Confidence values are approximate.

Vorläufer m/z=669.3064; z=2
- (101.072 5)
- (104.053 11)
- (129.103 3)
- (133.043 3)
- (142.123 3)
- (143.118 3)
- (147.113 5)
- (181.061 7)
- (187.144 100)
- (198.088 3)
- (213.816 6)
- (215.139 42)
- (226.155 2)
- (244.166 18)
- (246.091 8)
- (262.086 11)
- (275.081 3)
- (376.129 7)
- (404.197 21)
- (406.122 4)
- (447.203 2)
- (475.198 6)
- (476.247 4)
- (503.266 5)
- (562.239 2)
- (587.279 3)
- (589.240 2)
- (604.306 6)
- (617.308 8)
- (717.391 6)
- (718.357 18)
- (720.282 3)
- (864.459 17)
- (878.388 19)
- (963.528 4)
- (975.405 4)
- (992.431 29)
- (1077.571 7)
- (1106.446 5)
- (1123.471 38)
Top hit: TIMNC[+57.0215]TNVC[+57.0215]PK (99%)
Mass error: +3.3 ppm | Bond coverage: 9 of 10 | Order not shown by the fragments: T1-I2
Fragment assignments:
104.053  imm(M)
129.103  y1-H2O
133.043  imm(C(cam))
147.113  y1
187.144  a2
215.139  b2
226.155  y2-H2O
244.166  y2
246.091  internal-MN
275.081  internal-NC[+57.0215]
404.197  y3
406.122  internal-MNC[+57.0215]
503.266  y4
562.239  y9 2+
617.308  y5
718.357  y6
878.388  y7
975.405  y8-NH3
992.431  y8
1106.446  y9-NH3
1123.471  y9
Likely interfering peptide: NM[+15.9949]NVFIQNSQK, charge 2, m/z 669.83; its peaks: b2 262.086, b3 376.129, b4 475.198, y4 476.247, y5 604.306, y6 717.391, y7 864.459, y8 963.528, y9 1077.571

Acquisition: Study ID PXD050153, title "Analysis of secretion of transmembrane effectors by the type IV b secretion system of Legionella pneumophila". The biological material was derived from Legionella pneumophila. Proteolytic enzyme: trypsin. MS/MS on Q Exactive, fragmentation by HCD.